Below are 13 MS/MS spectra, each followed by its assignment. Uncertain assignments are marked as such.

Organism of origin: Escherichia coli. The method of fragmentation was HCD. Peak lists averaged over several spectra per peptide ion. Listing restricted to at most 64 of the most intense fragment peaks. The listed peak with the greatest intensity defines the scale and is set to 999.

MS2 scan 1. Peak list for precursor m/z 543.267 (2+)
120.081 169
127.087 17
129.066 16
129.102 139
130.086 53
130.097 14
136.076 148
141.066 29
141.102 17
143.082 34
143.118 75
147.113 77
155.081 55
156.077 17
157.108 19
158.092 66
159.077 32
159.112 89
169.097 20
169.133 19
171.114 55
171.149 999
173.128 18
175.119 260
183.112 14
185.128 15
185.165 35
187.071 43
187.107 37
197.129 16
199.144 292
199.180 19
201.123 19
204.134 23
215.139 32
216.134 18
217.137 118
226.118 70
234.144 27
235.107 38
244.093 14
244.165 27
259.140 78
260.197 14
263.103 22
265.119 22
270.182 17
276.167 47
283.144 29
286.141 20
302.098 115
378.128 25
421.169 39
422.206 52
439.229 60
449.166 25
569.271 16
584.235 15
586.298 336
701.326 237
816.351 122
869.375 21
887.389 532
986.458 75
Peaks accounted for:
y1 +R: 175.119
y2 +T: 276.167
y3 +Y: 439.229
y4 +F: 586.298
y5 +D: 701.326
y6 +D: 816.351
y7 +A: 887.389
y8 +V: 986.458
b2 +VV: 199.144
b3 +A: 270.182
y1-H2O: 157.108
y1-NH3: 158.092
y2-NH3: 259.140
y3-NH3: 422.206
y4-NH3: 569.271
y7-H2O: 869.375
a2: 171.149
int VA-CO: 143.118
int AD-CO: 159.077
int VA: 171.114
int AD: 187.071
int DF-CO: 235.107
int DF: 263.103
int YT: 265.119
int VAD: 286.141
int ADD: 302.098
int DDF: 378.128
int ADDF: 449.166
imm(F): 120.081
imm(Y): 136.076
Top hit: VVADDFYTR
Confidence: almost certain
Modifications: none
Molecular formula: C49H72N12O16
Share of listed intensity explained: 77%
Source protein: Replicative DNA helicase DnaB (dnaB, P0ACB0)
Residues whose order the peaks leave open: none

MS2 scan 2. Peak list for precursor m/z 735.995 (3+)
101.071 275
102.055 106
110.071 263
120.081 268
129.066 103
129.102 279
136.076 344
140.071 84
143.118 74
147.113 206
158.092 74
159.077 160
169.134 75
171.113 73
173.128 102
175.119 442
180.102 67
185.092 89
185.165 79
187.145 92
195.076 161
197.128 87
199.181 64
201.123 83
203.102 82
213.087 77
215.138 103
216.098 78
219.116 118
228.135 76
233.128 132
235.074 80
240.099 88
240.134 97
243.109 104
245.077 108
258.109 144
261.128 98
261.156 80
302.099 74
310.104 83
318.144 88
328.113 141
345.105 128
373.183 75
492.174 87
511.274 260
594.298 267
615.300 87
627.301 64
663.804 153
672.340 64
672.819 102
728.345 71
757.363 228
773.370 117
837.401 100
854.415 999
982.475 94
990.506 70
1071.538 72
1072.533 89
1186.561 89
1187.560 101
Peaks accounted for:
y1 +R: 175.119
y4 +HQA: 511.274
y6 +FD: 773.370
y9 +GQI: 1071.538
y10 +N[Deamidated]: 1186.561
y1-NH3: 158.092
b2-H2O: 213.087
b3-H2O: 328.113
a1: 102.055
a2: 203.102
int DAD: 302.099
imm(Q): 101.071
imm(H): 110.071
imm(F): 120.081
y9 isotope: 1072.533
y10 isotope: 1187.560
Top hit: ETDADEIM[Oxidation]VN[Deamidated]GQIFDHQAR
Confidence: highly likely
Modifications: oxidation on M8 and deamidation on N10
Molecular formula: C91H140N26O36S
Share of listed intensity explained: 29%
Source protein: Luciferase-like monooxygenase (yhbW, P0ADV5)
Residues whose order the peaks leave open: E1-V9, G11-I13, F14-D15, H16-A18

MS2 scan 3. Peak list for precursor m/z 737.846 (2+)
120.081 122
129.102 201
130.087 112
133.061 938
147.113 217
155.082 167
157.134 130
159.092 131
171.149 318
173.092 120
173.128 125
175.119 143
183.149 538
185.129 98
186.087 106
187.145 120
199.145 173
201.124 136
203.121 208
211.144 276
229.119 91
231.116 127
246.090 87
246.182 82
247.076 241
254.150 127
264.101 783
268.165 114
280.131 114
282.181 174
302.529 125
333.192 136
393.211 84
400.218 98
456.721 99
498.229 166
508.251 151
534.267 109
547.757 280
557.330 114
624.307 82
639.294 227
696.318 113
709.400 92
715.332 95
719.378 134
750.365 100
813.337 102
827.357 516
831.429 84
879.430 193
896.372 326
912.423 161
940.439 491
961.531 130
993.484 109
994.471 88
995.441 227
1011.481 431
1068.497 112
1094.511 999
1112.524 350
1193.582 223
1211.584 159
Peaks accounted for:
y1 +N: 133.061
y2 +M: 264.101
b2 +VV: 199.145
b5 +GDH: 508.251
b6 +M: 639.294
b7 +G: 696.318
b8 +M: 827.357
b9 +L: 940.439
b10 +A: 1011.481
b11 +T: 1112.524
b12 +V: 1211.584
y2-H2O: 246.090
y2-NH3: 247.076
b11-H2O: 1094.511
b11-H2O++: 547.757
b12-H2O: 1193.582
a2: 171.149
int AT-H2O: 155.082
int LA-CO: 157.134
int AT: 173.092
int TV-CO: 173.128
int LA: 185.129
int TV: 201.124
int VM-CO: 203.121
int VM: 231.116
Top hit: VVGDHMGMLATVMN
Confidence: almost certain
Modifications: none
Molecular formula: C61H103N17O19S3
Share of listed intensity explained: 57%
Source protein: Uridylate kinase (pyrH, P0A7E9)
Residues whose order the peaks leave open: G3-H5

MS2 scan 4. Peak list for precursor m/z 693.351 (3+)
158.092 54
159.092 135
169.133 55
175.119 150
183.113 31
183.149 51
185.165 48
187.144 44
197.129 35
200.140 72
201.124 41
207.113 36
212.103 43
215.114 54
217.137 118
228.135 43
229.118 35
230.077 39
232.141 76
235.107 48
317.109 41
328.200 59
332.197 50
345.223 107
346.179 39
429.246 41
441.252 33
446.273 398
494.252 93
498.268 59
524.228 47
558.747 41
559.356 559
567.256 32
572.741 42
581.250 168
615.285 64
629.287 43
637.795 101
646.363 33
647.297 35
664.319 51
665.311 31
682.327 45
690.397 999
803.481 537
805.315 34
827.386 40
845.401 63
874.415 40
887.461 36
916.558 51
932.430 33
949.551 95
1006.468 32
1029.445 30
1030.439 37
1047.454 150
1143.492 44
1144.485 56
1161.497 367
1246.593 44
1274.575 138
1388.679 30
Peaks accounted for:
y1 +R: 175.119
y2 +G: 232.141
y3 +L: 345.223
y4 +T: 446.273
y5 +L: 559.356
y6 +M: 690.397
y7 +L: 803.481
y8 +L: 916.558
b4: 494.252
b6 +ST: 682.327
b7 +Y: 845.401
b8 +S: 932.430
b9 +D: 1047.454
b9++: 524.228
y1-NH3: 158.092
y2-NH3: 215.114
y3-NH3: 328.200
y4-NH3: 429.246
b6-H2O: 664.319
b7-H2O: 827.386
b9-H2O: 1029.445
b10-H2O++: 572.741
b11-H2O++: 629.287
int N[Deamidated]L-CO: 201.124
int N[Deamidated]L: 229.118
int MLT: 346.179
imm(W): 159.092
b9-H2O isotope: 1030.439
Top hit: WGIHSTYSDN[Deamidated]LLMLTLGR
Confidence: almost certain
Modifications: deamidation on N10
Molecular formula: C93H144N24O28S
Share of listed intensity explained: 64%
Source protein: Respiratory nitrate reductase 1 alpha chain (narG, P09152)
Residues whose order the peaks leave open: W1-H4, S5-T6

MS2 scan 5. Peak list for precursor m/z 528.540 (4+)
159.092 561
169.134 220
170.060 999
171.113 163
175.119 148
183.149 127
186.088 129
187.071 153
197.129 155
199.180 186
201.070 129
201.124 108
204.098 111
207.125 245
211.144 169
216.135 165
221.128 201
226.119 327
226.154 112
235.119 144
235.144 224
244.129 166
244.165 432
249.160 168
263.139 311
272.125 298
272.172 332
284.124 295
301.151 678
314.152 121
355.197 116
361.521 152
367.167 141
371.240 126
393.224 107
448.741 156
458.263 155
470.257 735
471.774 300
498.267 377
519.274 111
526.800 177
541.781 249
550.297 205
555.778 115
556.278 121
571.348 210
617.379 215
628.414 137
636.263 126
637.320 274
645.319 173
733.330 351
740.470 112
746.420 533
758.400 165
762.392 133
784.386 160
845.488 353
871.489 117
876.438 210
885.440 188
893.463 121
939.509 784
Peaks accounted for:
y2 +QG: 204.098
y3 +P: 301.151
y6 +SKE: 645.319
y7 +L: 758.400
y8 +I: 871.489
b7: 893.463
y2-H2O: 186.088
y2-NH3: 187.071
y3-NH3: 284.124
b6-NH3: 762.392
b7-NH3: 876.438
b9-NH3++: 555.778
imm(W): 159.092
b9-NH3++ isotope: 556.278
Top hit: WQTHLINPHIILSKEPQG
Confidence: highly likely
Modifications: none
Molecular formula: C97H151N27O26
Share of listed intensity explained: 20%
Source protein: Ribosome-associated inhibitor A (raiA, P0AD49)
Residues whose order the peaks leave open: W1-N7, P8-I10, S13-E15, Q17-G18

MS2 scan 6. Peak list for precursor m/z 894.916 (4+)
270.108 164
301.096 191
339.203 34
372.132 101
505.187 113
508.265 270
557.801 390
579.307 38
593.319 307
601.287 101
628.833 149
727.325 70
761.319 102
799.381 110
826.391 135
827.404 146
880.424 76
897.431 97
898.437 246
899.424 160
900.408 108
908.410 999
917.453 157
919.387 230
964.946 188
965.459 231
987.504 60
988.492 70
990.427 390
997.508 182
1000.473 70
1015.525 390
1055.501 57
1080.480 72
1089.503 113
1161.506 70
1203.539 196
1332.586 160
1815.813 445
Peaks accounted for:
y4: 601.287
y5 +C[Carbamidomethyl]: 761.319
y7 +SA: 919.387
y8 +A: 990.427
y9 +V: 1089.503
y17++: 965.459
b11: 1015.525
b4-H2O: 339.203
b9-H2O: 827.404
b10-H2O: 898.437
b11-H2O: 997.508
int PGD: 270.108
int C[Carbamidomethyl]C[Carbamidomethyl]AL: 505.187
Top hit: VVGTGC[Carbamidomethyl]ALSAVVAAC[Carbamidomethyl]C[Carbamidomethyl]ALPGDTLEN[Deamidated]VASAC[Carbamidomethyl]HWMK
Confidence: about even

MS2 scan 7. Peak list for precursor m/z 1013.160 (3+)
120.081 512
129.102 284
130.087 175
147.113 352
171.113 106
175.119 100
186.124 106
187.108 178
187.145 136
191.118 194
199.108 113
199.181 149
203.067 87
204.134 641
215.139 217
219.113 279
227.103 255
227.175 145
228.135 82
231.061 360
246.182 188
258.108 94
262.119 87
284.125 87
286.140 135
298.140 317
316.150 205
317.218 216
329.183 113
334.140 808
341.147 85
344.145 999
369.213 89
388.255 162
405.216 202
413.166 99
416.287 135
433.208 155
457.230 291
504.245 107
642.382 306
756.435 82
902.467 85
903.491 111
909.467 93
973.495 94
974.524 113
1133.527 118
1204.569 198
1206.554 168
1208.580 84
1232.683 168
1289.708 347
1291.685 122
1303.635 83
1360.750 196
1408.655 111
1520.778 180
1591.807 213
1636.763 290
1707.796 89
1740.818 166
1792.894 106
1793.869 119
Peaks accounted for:
y1 +K: 147.113
y2 +V: 246.182
y4 +AV: 416.287
y6 +PE: 642.382
y8 +FN: 903.491
y9 +A: 974.524
y16: 1740.818
b2 +DD: 231.061
b3 +L: 344.145
b4 +L: 457.230
y1-H2O: 129.102
y1-NH3: 130.087
a2: 203.067
a3: 316.150
int GAV: 228.135
int EGA: 258.108
int PEG: 284.125
int PEA: 298.140
int NPE: 341.147
imm(F): 120.081
Top hit: DDLLLEEGAVELPEGEFNAAFNPEAVVK + a sodium ion in place of a proton (+21.982 Da) (site open)
Confidence: highly likely
Source protein: 3-mercaptopyruvate sulfurtransferase (sseA, P31142)

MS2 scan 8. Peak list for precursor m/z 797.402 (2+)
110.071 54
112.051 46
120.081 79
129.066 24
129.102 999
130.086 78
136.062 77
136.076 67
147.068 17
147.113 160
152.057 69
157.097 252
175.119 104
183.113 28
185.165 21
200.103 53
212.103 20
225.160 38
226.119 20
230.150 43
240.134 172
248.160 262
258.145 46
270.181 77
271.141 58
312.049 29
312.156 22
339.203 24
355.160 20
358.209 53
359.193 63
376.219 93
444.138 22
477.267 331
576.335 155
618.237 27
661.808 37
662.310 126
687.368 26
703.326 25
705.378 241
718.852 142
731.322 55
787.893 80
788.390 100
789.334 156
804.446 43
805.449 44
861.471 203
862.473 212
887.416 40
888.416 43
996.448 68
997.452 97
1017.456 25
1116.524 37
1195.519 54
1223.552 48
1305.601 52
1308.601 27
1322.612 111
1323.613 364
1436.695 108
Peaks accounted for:
y1 +K: 147.113
y2 +T: 248.160
y3 +Q: 376.219
y4 +T: 477.267
y5 +V: 576.335
y6 +E: 705.378
y7 +V: 804.446
y8 +G: 861.471
b2 +GV: 157.097
b3 +I: 270.181
y1-NH3: 130.086
y2-H2O: 230.150
y3-H2O: 358.209
y3-NH3: 359.193
y6-H2O: 687.368
a2: 129.102
prec-H2O++: 788.390
int EK-H2O: 240.134
int EK: 258.145
y7 isotope: 805.449
y8 isotope: 862.473
Top hit: GVICEKCGVEVTQTK
Confidence: almost certain
Modifications: none
Molecular formula: C66H116N18O23S2
Share of listed intensity explained: 58%
Source protein: DNA-directed RNA polymerase subunit beta' (rpoC, P0A8T7)
Residues whose order the peaks leave open: G1-V2, C4-C7

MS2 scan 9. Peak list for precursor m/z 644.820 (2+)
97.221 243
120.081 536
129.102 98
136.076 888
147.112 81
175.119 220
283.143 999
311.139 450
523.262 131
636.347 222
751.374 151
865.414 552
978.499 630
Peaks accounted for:
y1 +R: 175.119
y4 +NFS: 523.262
y5 +L: 636.347
y6 +D: 751.374
y7 +N: 865.414
y8 +L: 978.499
b2 +YF: 311.139
a2: 283.143
imm(F): 120.081
imm(Y): 136.076
Top hit: YFLNDLNFSR
Confidence: almost certain
Modifications: none
Molecular formula: C60H85N15O17
Share of listed intensity explained: 92%
Source protein: Beta-1,6-galactofuranosyltransferase WbbI (wbbI, P37749)
Residues whose order the peaks leave open: Y1-F2, N7-S9

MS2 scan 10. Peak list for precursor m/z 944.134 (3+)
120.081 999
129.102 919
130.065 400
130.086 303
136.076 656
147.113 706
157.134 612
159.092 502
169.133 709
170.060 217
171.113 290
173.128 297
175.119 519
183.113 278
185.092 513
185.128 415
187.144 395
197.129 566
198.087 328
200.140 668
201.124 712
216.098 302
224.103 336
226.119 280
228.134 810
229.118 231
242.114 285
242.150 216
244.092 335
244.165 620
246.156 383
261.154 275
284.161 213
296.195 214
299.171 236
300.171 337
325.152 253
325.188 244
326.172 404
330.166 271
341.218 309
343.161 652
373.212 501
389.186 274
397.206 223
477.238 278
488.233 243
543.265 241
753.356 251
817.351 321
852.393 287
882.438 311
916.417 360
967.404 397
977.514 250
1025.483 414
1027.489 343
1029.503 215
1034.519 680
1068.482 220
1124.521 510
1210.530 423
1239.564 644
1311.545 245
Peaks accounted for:
y1 +R: 175.119
y2 +A: 246.156
y9: 1027.489
y11 +PD: 1239.564
y20++: 1124.521
b2 +WL: 300.171
imm(F): 120.081
imm(Y): 136.076
imm(W): 159.092
Top hit: WLIAVPTPFKGDHEPDMTYVESAAR
Confidence: highly likely
Modifications: none
Molecular formula: C129H192N32O38S
Share of listed intensity explained: 19%
Source protein: UDP-N-acetyl-D-mannosamine dehydrogenase (wecC, P27829)
Residues whose order the peaks leave open: W1-L2, I3-V5, P6-E14, P15-D16, M17-A23

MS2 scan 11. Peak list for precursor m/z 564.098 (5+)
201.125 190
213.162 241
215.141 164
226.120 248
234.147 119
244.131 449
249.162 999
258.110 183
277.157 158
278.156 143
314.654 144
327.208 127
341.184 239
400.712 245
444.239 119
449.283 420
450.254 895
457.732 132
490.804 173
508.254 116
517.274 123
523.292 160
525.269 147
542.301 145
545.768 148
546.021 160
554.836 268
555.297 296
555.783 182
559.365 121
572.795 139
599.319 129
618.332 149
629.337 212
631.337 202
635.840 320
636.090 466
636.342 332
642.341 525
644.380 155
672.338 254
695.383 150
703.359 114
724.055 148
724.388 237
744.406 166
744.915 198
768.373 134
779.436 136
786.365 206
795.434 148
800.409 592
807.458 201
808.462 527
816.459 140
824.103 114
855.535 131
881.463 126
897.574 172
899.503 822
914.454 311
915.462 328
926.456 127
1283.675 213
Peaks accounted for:
y2 +SK: 234.147
y4 +YQ: 525.269
y5 +F: 672.338
y7 +DK: 915.462
y11: 1283.675
y11++: 642.341
y18+++: 724.055
b2 +YI: 277.157
b6-H2O: 629.337
a2: 249.162
int AGE: 258.110
y18+++ isotope: 724.388
Top hit: YIAGEIHIEHEKIPASIDKFYQSK
Confidence: highly likely
Modifications: none
Molecular formula: C130H198N32O38
Share of listed intensity explained: 23%
Residues whose order the peaks leave open: Y1-I2, A3-I6, H7-I13, P14-I17, D18-K19, Y21-Q22, S23-K24

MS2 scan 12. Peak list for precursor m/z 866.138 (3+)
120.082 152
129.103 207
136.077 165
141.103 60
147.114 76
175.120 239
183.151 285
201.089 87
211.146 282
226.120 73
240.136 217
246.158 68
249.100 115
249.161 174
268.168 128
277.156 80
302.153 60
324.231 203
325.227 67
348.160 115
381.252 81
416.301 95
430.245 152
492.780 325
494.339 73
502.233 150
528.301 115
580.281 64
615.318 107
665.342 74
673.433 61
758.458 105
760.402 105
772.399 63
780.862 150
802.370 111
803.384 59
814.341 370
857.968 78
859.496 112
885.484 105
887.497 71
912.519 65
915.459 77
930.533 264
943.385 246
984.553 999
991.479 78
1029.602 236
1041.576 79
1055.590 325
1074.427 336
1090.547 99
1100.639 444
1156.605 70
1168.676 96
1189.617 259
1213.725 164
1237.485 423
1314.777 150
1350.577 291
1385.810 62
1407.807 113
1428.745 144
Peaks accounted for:
y1 +R: 175.120
y3 +KI: 416.301
y6 +IND: 758.458
y7 +E: 887.497
y8 +P: 984.553
y8++: 492.780
y9 +A: 1055.590
y9++: 528.301
y10 +I: 1168.676
y13 +PAA: 1407.807
b2 +YI: 277.156
b9: 991.479
b10 +V: 1090.547
b11 +V: 1189.617
b14 +PAA: 1428.745
y20-H2O++: 1029.602
a2: 249.161
int PAA: 240.136
int VPA: 268.168
imm(Y): 136.077
Top hit: YIDEDGAKVVVPAAIAPEINDKIR
Confidence: highly likely
Modifications: none
Molecular formula: C116H190N30O37
Share of listed intensity explained: 39%
Source protein: D-alanine--D-alanine ligase A (ddlA, P0A6J8)
Residues whose order the peaks leave open: Y1-I2, D3-V9, P12-A14, I19-D21, K22-I23

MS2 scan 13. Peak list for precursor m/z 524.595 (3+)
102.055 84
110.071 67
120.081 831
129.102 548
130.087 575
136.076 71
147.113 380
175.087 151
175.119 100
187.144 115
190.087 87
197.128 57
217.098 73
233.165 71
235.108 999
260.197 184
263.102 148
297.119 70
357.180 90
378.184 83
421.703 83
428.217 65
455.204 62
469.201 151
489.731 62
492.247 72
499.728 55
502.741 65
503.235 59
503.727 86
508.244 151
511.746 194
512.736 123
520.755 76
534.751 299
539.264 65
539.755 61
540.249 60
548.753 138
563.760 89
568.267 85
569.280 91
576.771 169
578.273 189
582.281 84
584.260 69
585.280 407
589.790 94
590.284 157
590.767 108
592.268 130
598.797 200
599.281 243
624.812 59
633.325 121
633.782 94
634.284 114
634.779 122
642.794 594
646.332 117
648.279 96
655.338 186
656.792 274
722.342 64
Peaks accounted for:
y1 +K: 147.113
y2 +L: 260.197
y10++: 598.797
y11++ +L: 655.338
b2 +DF: 263.102
y1-H2O: 129.102
y1-NH3: 130.087
y9-H2O++: 539.264
y9-NH3++: 539.755
y10-H2O++: 589.790
y10-NH3++: 590.284
y11-H2O++: 646.332
a2: 235.108
int QGEL: 428.217
imm(E): 102.055
imm(F): 120.081
y9-NH3++ isotope: 540.249
Top hit: DFLTLLEQQGELK plus a potassium ion in place of a proton (+37.956 Da), site not determined
Confidence: highly likely
Source protein: 3-octaprenyl-4-hydroxybenzoate carboxy-lyase (ubiD, P0AAB4)